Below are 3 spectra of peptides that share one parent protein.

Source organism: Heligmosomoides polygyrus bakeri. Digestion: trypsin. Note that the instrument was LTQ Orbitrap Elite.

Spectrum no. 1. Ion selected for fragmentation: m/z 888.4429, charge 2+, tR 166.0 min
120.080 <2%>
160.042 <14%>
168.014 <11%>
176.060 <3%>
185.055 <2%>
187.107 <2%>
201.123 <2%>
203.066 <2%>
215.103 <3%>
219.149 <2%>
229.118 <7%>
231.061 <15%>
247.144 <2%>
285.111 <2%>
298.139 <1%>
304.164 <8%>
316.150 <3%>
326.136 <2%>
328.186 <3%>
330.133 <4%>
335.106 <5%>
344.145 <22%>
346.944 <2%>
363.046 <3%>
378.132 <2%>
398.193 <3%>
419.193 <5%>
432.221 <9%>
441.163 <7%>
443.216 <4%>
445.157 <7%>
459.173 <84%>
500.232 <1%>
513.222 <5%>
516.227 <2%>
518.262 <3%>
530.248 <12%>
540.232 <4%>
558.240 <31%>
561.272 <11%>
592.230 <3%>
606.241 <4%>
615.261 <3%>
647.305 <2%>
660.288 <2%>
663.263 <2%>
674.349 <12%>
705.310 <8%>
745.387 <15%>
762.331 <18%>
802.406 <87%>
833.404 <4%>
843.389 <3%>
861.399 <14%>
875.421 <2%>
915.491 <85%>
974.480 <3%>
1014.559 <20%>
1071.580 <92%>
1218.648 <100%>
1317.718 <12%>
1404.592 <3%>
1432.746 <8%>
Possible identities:
1. DDLDVFGVIGALEQER [0.99]
Fragment ions: 304.164 = y2, 432.221 = y3, 674.349 = y5, 745.387 = y6, 802.406 = y7, 915.491 = y8, 1014.559 = y9, 1071.580 = y10, 1218.648 = y11, 1317.718 = y12, 1432.746 = y13, 231.061 = b2, 344.145 = b3, 459.173 = b4, 558.240 = b5, 705.310 = b6, 762.331 = b7, 861.399 = b8, 974.480 = b9, 326.136 = b3-H2O, 441.163 = b4-H2O, 540.232 = b5-H2O, 843.389 = b8-H2O, 203.066 = a2, 316.150 = a3, 530.248 = a5, 833.404 = a8, 187.107 = DV-CO internal, 201.123 = DL-CO internal, 215.103 = DV internal, 219.149 = VF-CO internal, 229.118 = DL internal, 247.144 = VF internal, 328.186 = LDV internal, 419.193 = DVFG internal, 443.216 = DLDV internal, 500.232 = LEQE internal, 120.080 = immonium F

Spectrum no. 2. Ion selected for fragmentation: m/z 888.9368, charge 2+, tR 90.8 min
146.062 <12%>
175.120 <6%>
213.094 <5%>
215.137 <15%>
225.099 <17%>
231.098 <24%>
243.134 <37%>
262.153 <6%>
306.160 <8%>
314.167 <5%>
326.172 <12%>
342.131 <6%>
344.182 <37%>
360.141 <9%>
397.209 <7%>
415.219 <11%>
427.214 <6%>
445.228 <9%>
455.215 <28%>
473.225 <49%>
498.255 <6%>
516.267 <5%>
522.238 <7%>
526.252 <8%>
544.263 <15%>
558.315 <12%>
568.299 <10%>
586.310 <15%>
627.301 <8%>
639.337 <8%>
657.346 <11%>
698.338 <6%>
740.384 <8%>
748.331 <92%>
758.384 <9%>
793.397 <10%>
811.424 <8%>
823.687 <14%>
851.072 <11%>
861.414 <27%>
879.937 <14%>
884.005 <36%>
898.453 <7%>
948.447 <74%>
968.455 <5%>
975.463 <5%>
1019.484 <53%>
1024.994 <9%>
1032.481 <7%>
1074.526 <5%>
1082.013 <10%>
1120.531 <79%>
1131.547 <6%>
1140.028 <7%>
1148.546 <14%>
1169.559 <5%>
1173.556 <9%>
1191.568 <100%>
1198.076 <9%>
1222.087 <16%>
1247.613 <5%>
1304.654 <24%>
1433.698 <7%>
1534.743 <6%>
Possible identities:
1. LETEIATASLPESEMR [0.99]
Fragment ions: 175.120 = y1, 306.160 = y2, 522.238 = y4, 748.331 = y6, 861.414 = y7, 948.447 = y8, 1019.484 = y9, 1120.531 = y10, 1191.568 = y11, 1304.654 = y12, 1433.698 = y13, 1534.743 = y14, 243.134 = b2, 344.182 = b3, 473.225 = b4, 586.310 = b5, 657.346 = b6, 1173.556 = y11-H2O, 326.172 = b3-H2O, 455.215 = b4-H2O, 568.299 = b5-H2O, 639.337 = b6-H2O, 740.384 = b7-H2O, 811.424 = b8-H2O, 898.453 = b9-H2O, 215.137 = a2, 445.228 = a4, 558.315 = a5, 879.937 = parent-H2O^2, 231.098 = ET internal, 342.131 = ETE-H2O internal, 360.141 = ETE internal, 415.219 = TEIA internal

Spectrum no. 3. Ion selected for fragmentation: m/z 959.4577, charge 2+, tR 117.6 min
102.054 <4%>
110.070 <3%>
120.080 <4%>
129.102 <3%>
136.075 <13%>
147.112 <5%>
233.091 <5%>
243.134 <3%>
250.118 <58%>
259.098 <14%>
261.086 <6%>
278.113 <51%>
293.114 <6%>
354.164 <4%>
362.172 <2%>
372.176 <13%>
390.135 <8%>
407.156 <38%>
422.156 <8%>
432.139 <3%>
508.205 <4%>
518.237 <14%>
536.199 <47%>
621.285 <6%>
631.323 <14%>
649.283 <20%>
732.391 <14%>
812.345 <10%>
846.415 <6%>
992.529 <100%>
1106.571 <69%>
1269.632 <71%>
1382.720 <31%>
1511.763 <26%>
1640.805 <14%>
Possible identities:
1. NYEELYNPYTLEELK [0.99]
Fragment ions: 147.112 = y1, 992.529 = y8, 1106.571 = y9, 1269.632 = y10, 1382.720 = y11, 1511.763 = y12, 1640.805 = y13, 278.113 = b2, 407.156 = b3, 536.199 = b4, 649.283 = b5, 812.345 = b6, 129.102 = y1-H2O, 261.086 = b2-NH3, 250.118 = a2, 508.205 = a4, 621.285 = a5, 243.134 = EL internal, 293.114 = YE internal, 354.164 = EEL-H2O internal, 362.172 = PYT internal, 372.176 = EEL internal, 422.156 = YEE internal, 102.054 = immonium E, 136.075 = immonium Y

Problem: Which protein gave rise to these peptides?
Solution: Peptidase_M13_N domain-containing protein (HPBE_LOCUS7969, A0A3P7XJ53).

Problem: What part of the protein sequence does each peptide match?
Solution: DDLDVFGVIGALEQER (190-205), LETEIATASLPESEMR (289-304), NYEELYNPYTLEELK (305-319).

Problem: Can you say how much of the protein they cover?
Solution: Coverage 9% (47/531 residues).